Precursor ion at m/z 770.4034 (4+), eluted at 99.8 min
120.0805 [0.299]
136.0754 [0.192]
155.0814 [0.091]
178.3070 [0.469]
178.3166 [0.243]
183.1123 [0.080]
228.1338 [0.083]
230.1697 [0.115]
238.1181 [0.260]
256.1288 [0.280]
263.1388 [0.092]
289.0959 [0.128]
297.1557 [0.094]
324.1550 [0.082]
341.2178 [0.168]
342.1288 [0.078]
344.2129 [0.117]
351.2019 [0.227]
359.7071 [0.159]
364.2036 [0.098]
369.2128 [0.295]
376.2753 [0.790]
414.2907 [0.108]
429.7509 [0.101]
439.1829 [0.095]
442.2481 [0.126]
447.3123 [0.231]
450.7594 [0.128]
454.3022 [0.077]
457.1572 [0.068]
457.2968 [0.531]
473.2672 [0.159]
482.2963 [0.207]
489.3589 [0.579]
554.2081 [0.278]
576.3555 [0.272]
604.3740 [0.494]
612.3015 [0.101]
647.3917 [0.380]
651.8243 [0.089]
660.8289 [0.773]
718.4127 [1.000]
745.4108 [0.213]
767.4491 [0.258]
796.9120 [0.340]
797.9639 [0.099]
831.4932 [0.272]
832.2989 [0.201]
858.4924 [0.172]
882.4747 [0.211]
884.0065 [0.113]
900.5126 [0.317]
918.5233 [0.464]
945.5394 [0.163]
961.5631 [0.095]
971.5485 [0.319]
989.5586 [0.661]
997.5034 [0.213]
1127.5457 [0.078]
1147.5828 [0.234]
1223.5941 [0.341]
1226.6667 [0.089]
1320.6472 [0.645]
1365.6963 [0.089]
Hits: {"[TMT6plex]-NIFNLSAPGTIIC[Carbamidomethyl]QPPEDDYDLK[TMT6plex]": 0.99}
Chemical formula: C132[13C]8H218N30[15N]2O43S
Mass error: +1.9 ppm
Intensity explained: 66%
Bonds covered: 13 of 22
Stretches of unproven order: F3-N4, P8-Q14, P16-E17, Y20-D21
Explained peaks: y1+ = 376.2753, y2+ = 489.3589, y4+ = 767.4491, y5+ = 882.4747, y6+ = 997.5034, y8+ = 1223.5941, y8++ = 612.3015, y9+ = 1320.6472, y9++ = 660.8289, b1+ = 344.2129, b2+ = 457.2968, b4+ = 718.4127, b5+ = 831.4932, b6+ = 918.5233, b7+ = 989.5586, y9-H2O++ = 651.8243, b6-H2O+ = 900.5126, b7-H2O+ = 971.5485, b10-H2O+ = 1226.6667, a7+ = 961.5631, internal-PG = 155.0814, internal-NL = 228.1338, internal-SAP-H2O = 238.1181, internal-SAP = 256.1288, internal-C[Carbamidomethyl]Q = 289.0959, internal-PPE = 324.1550, internal-PED = 342.1288, internal-LSAP = 369.2128, internal-PPED = 439.1829, internal-PEDD = 457.1572, internal-PGTII = 482.2963, internal-PPEDD = 554.2081, imm. F = 120.0805, imm. Y = 136.0754, whole tag = 230.1697
Another precursor seems to contribute: [TMT6plex]-IAPSM[Oxidation]LSSDFANLAAEAK[TMT6plex], 3+, precursor 770.75. Ions: b2+ = 414.2907, y2+ = 447.3123, y3+ = 576.3555, y4+ = 647.3917, b5+ = 745.4108, b6+ = 858.4924, b9+ = 1147.5828, b11+ = 1365.6963

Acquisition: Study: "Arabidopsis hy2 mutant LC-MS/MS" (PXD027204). The sample was obtained from Arabidopsis thaliana. Proteins were digested with trypsin. The instrument was Orbitrap Fusion Lumos, and the fragmentation method was HCD.